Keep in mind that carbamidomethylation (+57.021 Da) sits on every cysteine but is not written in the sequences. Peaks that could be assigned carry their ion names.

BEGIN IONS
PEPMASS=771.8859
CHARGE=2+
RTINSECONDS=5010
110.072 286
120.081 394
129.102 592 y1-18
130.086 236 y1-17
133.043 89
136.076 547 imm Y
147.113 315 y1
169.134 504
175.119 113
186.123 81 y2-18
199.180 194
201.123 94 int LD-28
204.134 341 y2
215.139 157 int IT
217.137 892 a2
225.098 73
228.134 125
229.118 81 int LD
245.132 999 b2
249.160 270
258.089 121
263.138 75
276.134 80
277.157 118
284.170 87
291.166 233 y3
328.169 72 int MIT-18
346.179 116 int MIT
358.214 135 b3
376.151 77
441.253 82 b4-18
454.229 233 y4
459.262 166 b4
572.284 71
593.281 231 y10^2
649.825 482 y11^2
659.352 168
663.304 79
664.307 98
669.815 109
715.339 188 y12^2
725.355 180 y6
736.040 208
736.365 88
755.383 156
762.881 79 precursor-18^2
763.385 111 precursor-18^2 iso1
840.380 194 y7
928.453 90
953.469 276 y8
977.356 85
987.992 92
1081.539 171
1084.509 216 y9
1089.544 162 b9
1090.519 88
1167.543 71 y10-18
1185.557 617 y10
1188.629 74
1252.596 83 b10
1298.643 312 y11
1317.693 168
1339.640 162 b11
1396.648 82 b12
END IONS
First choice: LMITMLDRDYSGK
Reliability: 0.99
Chemical formula: C66H111N17O21S2; Mass error: -0.6 ppm; Explained intensity: 67%; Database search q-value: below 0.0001; From protein: EF-hand domain-containing protein (NEMVEDRAFT_v1g81972, A7RI54); Species: Nematostella vectensis; Measured neutral mass: 1541.757 Da

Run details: Taxon: Nematostella vectensis. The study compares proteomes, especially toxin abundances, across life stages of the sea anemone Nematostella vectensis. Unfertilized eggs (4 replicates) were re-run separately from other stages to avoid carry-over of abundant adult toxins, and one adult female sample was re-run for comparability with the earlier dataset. The peptides result from digestion with trypsin. Spectra from Q Exactive, fragmentation method HCD.